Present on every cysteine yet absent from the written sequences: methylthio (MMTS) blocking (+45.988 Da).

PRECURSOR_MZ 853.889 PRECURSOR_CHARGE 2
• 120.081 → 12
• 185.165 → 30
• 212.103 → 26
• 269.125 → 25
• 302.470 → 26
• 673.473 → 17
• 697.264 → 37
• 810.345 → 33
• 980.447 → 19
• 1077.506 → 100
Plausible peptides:
1. LVGPNCPGIISADQCK	0.90
Formula: C70H119N19O22S4 | Monoisotopic mass: 1705.7660 Da | Share of listed intensity explained: 83% | Protein: Succinate--CoA ligase [ADP/GDP-forming] subunit alpha, mitochondrial (sucl-1, P53596) | Position in protein: 145-160 | Organism: Caenorhabditis elegans | Residues the ladder does not order: L1-C6, G8-I9, S11-K16
Matched peaks: y6 (697.264) | y7 (810.345) | y9 (980.447) | y10 (1077.506) | a2 (185.165) | int(PN) (212.103) | int(GPN) (269.125)

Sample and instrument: Species in the dataset: Caenorhabditis elegans and Homo sapiens. Sample conditions: material: whole worms; genotype: HA::PAQR-2 (endogenous tag); extract: anti-HA immunoprecipitate; method: Q Exactive HF, HCD. Digested with trypsin. Fragmented by HCD.